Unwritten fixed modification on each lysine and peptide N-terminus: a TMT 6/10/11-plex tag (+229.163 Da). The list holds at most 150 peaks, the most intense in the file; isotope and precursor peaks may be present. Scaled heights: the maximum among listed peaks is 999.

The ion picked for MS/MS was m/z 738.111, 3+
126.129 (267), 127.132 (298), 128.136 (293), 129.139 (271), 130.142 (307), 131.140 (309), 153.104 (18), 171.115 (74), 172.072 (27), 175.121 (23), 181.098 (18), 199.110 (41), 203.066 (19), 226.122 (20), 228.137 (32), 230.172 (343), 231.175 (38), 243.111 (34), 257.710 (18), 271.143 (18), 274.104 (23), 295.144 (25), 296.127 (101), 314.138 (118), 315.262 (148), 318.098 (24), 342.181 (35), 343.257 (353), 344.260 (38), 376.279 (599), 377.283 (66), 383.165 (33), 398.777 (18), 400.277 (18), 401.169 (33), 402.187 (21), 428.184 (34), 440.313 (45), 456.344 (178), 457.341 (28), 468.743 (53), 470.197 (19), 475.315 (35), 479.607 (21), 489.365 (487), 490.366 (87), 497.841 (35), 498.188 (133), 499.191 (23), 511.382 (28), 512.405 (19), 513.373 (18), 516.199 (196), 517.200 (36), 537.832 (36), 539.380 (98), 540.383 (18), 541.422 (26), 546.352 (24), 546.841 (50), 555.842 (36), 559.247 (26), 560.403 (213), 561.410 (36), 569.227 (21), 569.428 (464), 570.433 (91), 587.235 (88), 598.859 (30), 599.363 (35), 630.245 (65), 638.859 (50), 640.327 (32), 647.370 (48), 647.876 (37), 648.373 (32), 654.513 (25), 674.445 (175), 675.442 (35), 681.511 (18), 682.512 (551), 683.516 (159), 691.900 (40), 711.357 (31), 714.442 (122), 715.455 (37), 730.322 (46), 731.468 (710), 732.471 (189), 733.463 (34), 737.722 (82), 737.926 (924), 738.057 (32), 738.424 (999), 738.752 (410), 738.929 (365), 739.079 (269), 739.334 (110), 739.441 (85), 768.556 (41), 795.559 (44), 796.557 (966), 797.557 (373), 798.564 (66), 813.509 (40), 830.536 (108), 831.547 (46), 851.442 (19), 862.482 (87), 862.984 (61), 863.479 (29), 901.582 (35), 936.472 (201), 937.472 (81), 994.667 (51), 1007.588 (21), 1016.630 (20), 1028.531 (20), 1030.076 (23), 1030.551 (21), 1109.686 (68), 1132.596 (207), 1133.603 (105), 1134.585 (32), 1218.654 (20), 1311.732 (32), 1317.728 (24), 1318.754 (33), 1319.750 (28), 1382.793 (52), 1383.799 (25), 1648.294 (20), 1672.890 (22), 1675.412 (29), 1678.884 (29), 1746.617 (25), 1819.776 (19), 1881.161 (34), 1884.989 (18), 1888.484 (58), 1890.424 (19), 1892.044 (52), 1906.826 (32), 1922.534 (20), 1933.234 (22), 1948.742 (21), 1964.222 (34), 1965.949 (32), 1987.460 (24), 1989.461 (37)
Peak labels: y1 +K = 376.279, y2 +I = 489.365, y3 +A = 560.403, y4 +N = 674.445, y5 +G = 731.468, y6 +V = 830.536, y7 +A = 901.582, y10 +DSD = 1218.654, b1 +I = 343.257, b2 +L = 456.344, b3 +L = 569.428, b4 +I = 682.512, b5 +N = 796.557, b7 +PT = 994.667, b8 +D = 1109.686, b11 +SDA = 1382.793, y5-NH3 = 714.442, y6-NH3 = 813.509, a1 = 315.262, a4 = 654.513, a5 = 768.556, int AV = 171.115, int GN = 172.072, int PT-H2O = 181.098, int PT = 199.110, int DS = 203.066, int IN = 228.137, int GNA = 243.111, int VGN = 271.143, int SDA = 274.104, int PTD-H2O = 296.127, int PTD = 314.138, int DSD = 318.098, int AVGN = 342.181, int PTDS = 401.169, int NPTD = 428.184, int PTDSD = 516.199, int PTDSDA = 587.235, whole tag = 230.172, reporter = 126.129, reporter = 127.132, reporter = 128.136, reporter = 129.139, reporter = 130.142, reporter = 131.140, whole tag iso1 = 231.175, b1 iso1 = 344.260, y1 iso1 = 377.283, y2 iso1 = 490.366, int PTDSD iso1 = 517.200, y3 iso1 = 561.410, b3 iso1 = 570.433, b4 iso1 = 683.516, y5 iso1 = 732.471, b5 iso1 = 797.557, b5 iso2 = 798.564, y6 iso1 = 831.547, b11 iso1 = 1383.799
Sequence: ILLINPTDSDAVGNAIK [firm, 99%]
Modified residues: only the fixed ones
Molecular formula: C93[13C]8H172N22[15N]2O30
Calculated mass: 2211.2880 Da
Matched intensity: 60%
Measured neutral mass: 2211.311 Da

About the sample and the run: The protease used was trypsin. The spectra were recorded with HCD fragmentation.